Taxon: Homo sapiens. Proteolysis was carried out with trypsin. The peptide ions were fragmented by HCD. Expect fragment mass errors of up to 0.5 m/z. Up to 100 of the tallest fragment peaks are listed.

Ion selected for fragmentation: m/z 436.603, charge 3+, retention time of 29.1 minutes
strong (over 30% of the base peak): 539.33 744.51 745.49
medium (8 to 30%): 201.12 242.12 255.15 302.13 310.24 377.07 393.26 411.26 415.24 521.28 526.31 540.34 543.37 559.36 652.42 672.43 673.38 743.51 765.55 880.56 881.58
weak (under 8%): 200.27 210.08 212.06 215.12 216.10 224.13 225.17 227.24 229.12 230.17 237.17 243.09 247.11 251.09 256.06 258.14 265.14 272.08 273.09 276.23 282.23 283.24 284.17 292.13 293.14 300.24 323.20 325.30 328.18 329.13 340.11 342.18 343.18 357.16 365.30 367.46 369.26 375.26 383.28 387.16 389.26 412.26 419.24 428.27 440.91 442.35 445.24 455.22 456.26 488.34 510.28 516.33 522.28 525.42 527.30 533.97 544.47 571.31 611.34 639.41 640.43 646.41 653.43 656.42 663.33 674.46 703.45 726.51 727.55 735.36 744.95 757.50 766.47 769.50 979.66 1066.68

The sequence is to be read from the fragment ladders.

The precursor appears at m/z 436.603 with charge 3+; its neutral mass is 1306.787 Da.

y ladder from the C-terminus, baseline water + proton = 19.018:
y2 310.24: +291.22 = maybe C(+57.02) + M, or K/Q + Y; order not shown
y3 411.26: +101.02 = T
y4 539.33: +128.07 = K/Q
y5 652.42: +113.09 = L/I
y6 765.55: +113.13 = L/I
y7 880.56: +115.01 = D
y8 979.66: +99.10 = V
y9 1066.68: +87.02 = S
Spacing between the final y ion and MH+: 241.11 = maybe K/Q + L/I; order not shown

b series (read from the N-terminus; start 1.007, a proton):
b2 242.12: +241.11 = maybe K/Q + L/I; order not shown
b ion 428.27: +186.15 = maybe W, or A + D, or E + G, or S + V; order not shown
b ion 543.37: +115.10 = D
b ion 656.42: +113.05 = L/I
b ion 769.50: +113.08 = L/I

From these steps alone: (241.11 Da)SVDLL(K/Q)T(291.22 Da). L is written for L/I.

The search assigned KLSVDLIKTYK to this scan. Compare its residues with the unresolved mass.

The gap of 241.11 is KL, calculated 241.179.
The gap of 291.22 is YK, calculated 291.158.
Whole peptide: calculated 1306.786 Da, measured 1306.787.

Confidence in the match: 99%
Ion assignments:
- 225.17: b2-17
- 242.12: b2
- 310.24: y2
- 383.28: y6(2+)
- 393.26: y3-18
- 411.26: y3
- 412.26: y3 iso1
- 428.27: b4
- 521.28: y4-18
- 522.28: y4-18 iso1
- 526.31: b5-17
- 527.30: b5-17 iso1
- 539.33: y4
- 540.34: y4 iso1
- 543.37: b5
- 544.47: b5 iso1
- 652.42: y5
- 653.43: y5 iso1
- 656.42: b6
- 765.55: y6
- 766.47: y6 iso1
- 769.50: b7
- 880.56: y7
- 881.58: y7 iso1
- 979.66: y8
- 1066.68: y9